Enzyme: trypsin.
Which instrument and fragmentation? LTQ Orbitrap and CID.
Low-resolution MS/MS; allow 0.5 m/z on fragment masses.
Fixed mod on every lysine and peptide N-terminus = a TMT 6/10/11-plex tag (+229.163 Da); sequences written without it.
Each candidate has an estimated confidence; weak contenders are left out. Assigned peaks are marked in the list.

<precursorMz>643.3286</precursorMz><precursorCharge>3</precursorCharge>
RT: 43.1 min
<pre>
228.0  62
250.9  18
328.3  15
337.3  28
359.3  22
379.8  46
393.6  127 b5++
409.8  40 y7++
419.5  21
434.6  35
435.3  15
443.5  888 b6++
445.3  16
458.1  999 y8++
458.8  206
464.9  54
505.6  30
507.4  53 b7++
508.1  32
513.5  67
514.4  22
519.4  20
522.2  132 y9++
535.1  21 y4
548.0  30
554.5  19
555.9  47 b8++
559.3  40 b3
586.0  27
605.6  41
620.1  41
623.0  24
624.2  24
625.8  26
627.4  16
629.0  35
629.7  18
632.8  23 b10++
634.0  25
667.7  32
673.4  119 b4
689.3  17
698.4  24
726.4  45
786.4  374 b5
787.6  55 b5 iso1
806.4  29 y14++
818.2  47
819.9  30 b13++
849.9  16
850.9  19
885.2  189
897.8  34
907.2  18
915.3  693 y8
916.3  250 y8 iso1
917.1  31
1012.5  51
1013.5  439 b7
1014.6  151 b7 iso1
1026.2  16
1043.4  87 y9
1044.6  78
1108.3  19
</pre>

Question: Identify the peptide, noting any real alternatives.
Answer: SLENIVQPPGEMNDR (confidence 99%)

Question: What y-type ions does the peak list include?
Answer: y4, y7, y8, y9 and y14.

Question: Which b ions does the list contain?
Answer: b3, b4, b5, b6, b7, b8, b10 and b13.

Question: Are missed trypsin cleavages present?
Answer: None were missed.

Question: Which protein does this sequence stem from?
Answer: C3a anaphylatoxin chemotactic receptor (C3AR1, Q16581), residues 196 to 210.